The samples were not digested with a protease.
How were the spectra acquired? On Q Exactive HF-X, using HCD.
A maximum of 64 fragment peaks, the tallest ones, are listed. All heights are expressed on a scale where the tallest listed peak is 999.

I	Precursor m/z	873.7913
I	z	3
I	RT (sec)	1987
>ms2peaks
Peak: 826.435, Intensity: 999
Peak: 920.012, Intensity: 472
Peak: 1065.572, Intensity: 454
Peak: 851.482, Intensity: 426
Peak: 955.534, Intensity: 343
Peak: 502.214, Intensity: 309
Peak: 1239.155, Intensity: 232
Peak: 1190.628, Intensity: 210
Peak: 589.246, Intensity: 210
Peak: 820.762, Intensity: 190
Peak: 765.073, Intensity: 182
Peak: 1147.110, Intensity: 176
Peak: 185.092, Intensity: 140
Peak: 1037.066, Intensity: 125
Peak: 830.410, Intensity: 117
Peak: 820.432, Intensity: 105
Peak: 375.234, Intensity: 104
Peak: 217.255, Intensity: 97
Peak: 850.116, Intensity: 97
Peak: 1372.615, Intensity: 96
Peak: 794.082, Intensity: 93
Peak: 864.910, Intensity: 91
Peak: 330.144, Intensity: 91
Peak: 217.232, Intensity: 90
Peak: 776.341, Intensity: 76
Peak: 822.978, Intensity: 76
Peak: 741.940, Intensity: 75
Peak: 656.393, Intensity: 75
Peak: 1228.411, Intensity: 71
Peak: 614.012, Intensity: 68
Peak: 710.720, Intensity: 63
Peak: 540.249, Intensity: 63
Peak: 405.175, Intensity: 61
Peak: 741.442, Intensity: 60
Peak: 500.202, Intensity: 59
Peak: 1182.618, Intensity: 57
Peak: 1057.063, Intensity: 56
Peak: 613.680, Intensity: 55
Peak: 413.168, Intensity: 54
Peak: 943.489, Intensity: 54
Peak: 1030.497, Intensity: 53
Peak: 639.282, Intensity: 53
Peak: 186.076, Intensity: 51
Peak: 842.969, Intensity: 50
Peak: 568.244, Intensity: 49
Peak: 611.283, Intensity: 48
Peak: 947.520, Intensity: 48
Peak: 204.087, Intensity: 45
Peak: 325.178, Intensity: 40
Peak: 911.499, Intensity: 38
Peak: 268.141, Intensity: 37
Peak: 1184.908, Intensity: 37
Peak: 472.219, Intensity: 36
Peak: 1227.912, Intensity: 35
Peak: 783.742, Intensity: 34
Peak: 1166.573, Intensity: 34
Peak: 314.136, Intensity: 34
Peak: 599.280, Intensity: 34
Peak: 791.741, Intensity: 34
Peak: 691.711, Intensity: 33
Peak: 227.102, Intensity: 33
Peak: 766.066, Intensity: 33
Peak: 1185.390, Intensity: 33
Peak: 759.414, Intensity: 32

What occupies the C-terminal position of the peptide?
Residue: glutamine (Q).

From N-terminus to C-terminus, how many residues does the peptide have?
The peptide is 23 residues long.

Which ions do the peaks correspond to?
y10 2+	656.39
y12 2+	741.44
y13 2+	822.98
y14 2+	851.48
y15 2+	920.01
y16 2+	955.53
y17 2+	1037.07
y18 2+	1065.57
y19 2+	1147.11
y20 2+	1190.63
y20 3+	794.08
y21 2+	1239.16
y21 3+	826.44
y22 3+	850.12
y14-NH3 2+	842.97
y15-NH3 2+	911.50
y18-NH3 2+	1057.06
b5-H2O	472.22
internal-PS	185.09
internal-PSYGY	568.24
internal-PSYGYA	639.28
y12 2+ isotope	741.94

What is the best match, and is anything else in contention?
1. AAPSYGYAHGYGIPIWRKKRAEQ | almost certain